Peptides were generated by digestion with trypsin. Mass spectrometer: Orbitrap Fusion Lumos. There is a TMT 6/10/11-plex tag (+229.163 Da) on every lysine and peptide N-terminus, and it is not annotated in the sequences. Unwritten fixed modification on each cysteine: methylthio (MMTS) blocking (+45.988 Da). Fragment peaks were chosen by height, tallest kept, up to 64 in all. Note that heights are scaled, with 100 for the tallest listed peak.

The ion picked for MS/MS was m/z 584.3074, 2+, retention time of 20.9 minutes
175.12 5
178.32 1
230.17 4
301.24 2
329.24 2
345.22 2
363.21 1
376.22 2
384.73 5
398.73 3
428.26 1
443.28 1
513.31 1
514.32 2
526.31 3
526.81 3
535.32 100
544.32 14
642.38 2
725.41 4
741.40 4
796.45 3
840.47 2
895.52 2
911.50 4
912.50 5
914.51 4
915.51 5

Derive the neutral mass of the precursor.
1166.600 Da, where the mass equals 2 times (m/z − 1.00728).

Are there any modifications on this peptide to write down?
Yes, this peptide carries phosphorylation on T5.

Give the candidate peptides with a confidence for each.
VNAQT(+79.97)AVR
Assignment confidence: 99%

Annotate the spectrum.
175.12 = y1, 230.17 = cleaved tag, 301.24 = a1, 329.24 = b1, 345.22 = y3, 428.26 = y4-H3PO4, 443.28 = b2, 514.32 = b3, 535.32 = prec-H3PO4++, 642.38 = b4, 725.41 = b5-H3PO4, 741.40 = y7-H3PO4, 796.45 = b6-H3PO4, 895.52 = b7-H3PO4